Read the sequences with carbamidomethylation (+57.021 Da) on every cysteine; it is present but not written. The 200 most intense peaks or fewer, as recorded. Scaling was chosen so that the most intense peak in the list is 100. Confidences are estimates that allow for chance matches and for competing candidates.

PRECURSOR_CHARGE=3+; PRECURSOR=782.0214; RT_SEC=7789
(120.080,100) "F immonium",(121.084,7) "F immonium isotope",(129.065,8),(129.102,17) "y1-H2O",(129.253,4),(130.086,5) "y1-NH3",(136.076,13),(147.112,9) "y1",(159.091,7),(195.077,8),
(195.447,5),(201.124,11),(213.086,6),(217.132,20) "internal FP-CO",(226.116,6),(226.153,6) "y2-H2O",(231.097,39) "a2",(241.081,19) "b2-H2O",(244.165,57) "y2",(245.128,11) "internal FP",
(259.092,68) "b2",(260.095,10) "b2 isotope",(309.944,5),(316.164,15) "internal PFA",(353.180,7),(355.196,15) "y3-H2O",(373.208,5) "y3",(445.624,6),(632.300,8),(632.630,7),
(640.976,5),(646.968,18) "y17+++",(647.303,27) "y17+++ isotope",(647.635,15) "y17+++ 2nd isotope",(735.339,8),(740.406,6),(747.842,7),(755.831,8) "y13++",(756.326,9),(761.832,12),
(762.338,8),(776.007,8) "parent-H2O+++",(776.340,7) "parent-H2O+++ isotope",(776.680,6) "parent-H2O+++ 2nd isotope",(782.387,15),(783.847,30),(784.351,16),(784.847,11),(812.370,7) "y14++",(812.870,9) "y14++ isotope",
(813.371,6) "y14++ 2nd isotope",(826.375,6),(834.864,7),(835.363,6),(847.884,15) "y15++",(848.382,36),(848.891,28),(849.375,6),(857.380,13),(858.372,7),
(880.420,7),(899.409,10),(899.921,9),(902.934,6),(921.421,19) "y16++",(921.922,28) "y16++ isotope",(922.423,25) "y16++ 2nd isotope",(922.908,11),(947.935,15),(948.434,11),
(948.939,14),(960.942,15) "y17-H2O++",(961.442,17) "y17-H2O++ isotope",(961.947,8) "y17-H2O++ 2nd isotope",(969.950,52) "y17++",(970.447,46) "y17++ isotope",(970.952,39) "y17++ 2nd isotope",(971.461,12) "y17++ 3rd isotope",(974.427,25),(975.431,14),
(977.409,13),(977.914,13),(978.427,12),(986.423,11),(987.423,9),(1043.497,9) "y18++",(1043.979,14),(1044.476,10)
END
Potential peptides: {"EEFPFALGVQTLPQTCDEPK and a calcium ion in place of two protons (+37.947 Da), position not fixed by the fragments": "40%"}
Observed mass: 2343.042 Da

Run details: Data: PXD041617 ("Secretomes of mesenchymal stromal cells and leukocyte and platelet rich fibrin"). Species of origin: Homo sapiens. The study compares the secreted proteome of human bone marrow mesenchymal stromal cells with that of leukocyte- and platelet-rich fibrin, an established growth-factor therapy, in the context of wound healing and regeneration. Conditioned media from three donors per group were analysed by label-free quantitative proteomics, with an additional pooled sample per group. enzyme=trypsin. Acquisition: HCD on LTQ Orbitrap Elite.